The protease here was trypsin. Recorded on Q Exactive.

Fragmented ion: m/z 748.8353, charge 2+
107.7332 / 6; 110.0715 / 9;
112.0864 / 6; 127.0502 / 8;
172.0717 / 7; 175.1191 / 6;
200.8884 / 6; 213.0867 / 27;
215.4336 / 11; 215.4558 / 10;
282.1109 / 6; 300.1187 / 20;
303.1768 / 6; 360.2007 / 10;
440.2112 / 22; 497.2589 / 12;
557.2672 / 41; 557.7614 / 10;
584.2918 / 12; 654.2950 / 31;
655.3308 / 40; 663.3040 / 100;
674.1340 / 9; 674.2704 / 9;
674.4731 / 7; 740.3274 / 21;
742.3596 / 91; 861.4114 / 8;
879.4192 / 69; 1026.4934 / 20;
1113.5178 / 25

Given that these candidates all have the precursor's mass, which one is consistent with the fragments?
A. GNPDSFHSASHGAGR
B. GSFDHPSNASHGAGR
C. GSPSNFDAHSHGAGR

Select A (GNPDSFHSASHGAGR).

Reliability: 99%
Marked peaks: imm(H) = 110.07; imm(R-17) = 112.09; b2 = 172.07; y1 = 175.12; internal PD = 213.09; internal PDS-18 = 282.11; internal PDS = 300.12; y3 = 303.18; y4 = 360.20; y9^2 = 440.21; y5 = 497.26; y11^2 = 557.27; y6 = 584.29; y13-18^2 = 654.30; y7 = 655.33; y13^2 = 663.30; prec-17^2 = 740.33; y8 = 742.36; y9-18 = 861.41; y9 = 879.42; y10 = 1026.49; y11 = 1113.52